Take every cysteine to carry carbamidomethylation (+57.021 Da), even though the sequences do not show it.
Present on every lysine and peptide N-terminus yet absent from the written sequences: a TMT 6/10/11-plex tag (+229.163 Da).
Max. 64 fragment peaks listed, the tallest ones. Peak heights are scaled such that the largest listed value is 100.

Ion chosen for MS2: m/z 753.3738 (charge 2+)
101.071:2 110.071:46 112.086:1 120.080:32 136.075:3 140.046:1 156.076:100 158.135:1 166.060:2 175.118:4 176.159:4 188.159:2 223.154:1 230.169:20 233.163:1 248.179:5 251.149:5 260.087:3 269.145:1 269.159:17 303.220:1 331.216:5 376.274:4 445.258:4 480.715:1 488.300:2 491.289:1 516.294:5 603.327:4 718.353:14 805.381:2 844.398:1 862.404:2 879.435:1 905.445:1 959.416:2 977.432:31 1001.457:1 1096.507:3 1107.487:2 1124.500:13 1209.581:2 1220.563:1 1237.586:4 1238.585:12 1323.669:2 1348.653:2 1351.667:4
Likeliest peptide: TNASDSGDFLLH [99%]
Matched intensity: 84%
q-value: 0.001
Source protein: Uncharacterized protein (NEMVEDRAFT_v1g238064, A7RGF1)
Position in protein: 297-308
Residues whose order the peaks leave open: none
Peak identities:
101.071 2 unknown
110.071 46 immonium H
112.086 1 unknown
120.080 32 immonium F
136.075 3 unknown
140.046 1 unknown
156.076 100 y(1)
158.135 1 unknown
166.060 2 unknown
175.118 4 unknown
176.159 4 unknown
188.159 2 unknown
223.154 1 unknown
230.169 20 whole tag
233.163 1 unknown
248.179 5 unknown
251.149 5 y(2)-H2O
260.087 3 int DSG
269.145 1 unknown
269.159 17 y(2)
303.220 1 a(1)
331.216 5 b(1)
376.274 4 unknown
445.258 4 b(2)
480.715 1 unknown
488.300 2 a(3)
491.289 1 unknown
516.294 5 b(3)
603.327 4 b(4)
718.353 14 b(5)
805.381 2 b(6)
844.398 1 b(7)-H2O
862.404 2 b(7)
879.435 1 unknown
905.445 1 unknown
959.416 2 b(8)-H2O
977.432 31 b(8)
1001.457 1 unknown
1096.507 3 a(9)
1107.487 2 unknown
1124.500 13 b(9)
1209.581 2 a(10)
1220.563 1 b(10)-NH3
1237.586 4 b(10)
1238.585 12 unknown
1323.669 2 unknown
1348.653 2 unknown
1351.667 4 unknown

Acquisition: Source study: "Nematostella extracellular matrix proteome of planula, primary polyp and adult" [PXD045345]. Sample: Nematostella vectensis. Sample conditions: material: decellularized mesoglea (extracellular matrix). Enzyme used for proteolysis: trypsin. The instrument used was Q Exactive.